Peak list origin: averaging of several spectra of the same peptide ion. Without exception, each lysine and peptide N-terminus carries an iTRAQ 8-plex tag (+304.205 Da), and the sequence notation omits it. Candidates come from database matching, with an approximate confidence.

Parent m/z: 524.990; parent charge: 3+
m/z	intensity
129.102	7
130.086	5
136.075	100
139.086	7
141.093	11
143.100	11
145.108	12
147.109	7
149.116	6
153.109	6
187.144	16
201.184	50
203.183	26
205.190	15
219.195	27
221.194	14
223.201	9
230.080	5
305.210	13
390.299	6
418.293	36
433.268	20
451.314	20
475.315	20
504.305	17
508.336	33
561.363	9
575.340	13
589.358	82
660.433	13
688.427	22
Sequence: LGNVYTIGK
Confidence in the match: 0.99
Lower-ranked matches: none in contention
Modifications: only the fixed ones
Molecular formula: C58[13C]14H121N17[15N]2O19
Explained intensity: 55%
Identified fragments: {"136.075": "Imm-Y", "305.210": "cleaved tag", "390.299": "a1", "418.293": "b1", "451.314": "y1", "475.315": "b2", "508.336": "y2", "561.363": "a3", "589.358": "b3", "660.433": "a4", "688.427": "b4"}

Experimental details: This sample is of Arabidopsis thaliana origin. Note that fragmentation was by HCD.